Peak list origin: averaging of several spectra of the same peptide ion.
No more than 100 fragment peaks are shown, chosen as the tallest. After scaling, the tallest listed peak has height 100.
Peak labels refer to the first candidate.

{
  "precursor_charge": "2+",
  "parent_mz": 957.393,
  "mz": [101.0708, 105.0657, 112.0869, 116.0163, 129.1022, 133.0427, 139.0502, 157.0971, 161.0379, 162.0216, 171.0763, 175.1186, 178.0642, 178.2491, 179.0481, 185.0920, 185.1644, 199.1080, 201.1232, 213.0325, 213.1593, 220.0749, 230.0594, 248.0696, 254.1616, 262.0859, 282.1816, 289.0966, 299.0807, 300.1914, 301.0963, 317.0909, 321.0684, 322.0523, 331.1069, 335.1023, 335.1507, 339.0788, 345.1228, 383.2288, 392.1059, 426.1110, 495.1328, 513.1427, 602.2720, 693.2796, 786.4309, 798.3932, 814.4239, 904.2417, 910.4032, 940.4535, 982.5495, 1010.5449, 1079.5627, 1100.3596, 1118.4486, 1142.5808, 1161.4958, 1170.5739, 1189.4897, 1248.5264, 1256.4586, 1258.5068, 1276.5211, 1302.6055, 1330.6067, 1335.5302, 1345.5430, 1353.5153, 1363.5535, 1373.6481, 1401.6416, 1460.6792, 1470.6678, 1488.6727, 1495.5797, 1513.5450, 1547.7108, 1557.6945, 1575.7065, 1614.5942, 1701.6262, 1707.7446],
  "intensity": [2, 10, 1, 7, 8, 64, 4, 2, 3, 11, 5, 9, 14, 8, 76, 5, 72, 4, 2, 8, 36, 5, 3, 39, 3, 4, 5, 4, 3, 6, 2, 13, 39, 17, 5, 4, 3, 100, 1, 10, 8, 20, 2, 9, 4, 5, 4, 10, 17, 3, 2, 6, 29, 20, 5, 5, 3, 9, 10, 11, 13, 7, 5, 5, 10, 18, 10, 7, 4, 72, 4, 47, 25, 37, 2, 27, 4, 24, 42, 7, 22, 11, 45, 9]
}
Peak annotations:
179.0481: y1
339.0788: y2
426.1110: y3
513.1427: y4
904.2417: y7
1100.3596: y9
1256.4586: y10
1353.5153: y11
1513.5450: y12
1614.5942: y13
1701.6262: y14
213.1593: b2
300.1914: b3
814.4239: b7
1010.5449: b9
1170.5739: b10
1330.6067: b11
1401.6416: b12
1488.6727: b13
1575.7065: b14
161.0379: y1-H2O
321.0684: y2-H2O
495.1328: y4-H2O
282.1816: b3-H2O
383.2288: b4-H2O
1470.6678: b13-H2O
1557.6945: b14-H2O
185.1644: a2
786.4309: a7
982.5495: a9
1142.5808: a10
1302.6055: a11
1373.6481: a12
1460.6792: a13
1547.7108: a14
201.1232: int. IS
220.0749: int. SC(+57.02)-CO
230.0594: int. SC(+57.02)-H2O
248.0696: int. SC(+57.02)
254.1616: int. PR
262.0859: int. TC(+57.02)
317.0909: int. SSC(+57.02)-H2O
335.1023: int. SSC(+57.02)
392.1059: int. C(+57.02)C(+57.02)A
112.0869: imm(R-NH3)
133.0427: imm(C(cam))
Top candidate: VISTC(+57.02)PRPVC(+57.02)C(+57.02)ASSC(+57.02)C(+57.02) (secure)
Modified residues: carbamidomethylation on C5, carbamidomethylation on C10, carbamidomethylation on C11, carbamidomethylation on C15 and carbamidomethylation on C16; Theoretical neutral mass: 1912.7722 Da; Taxon: Homo sapiens; Stretches of unproven order: V1-I2, P8-V9

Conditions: The material is from Homo sapiens. Fragmentation type: HCD.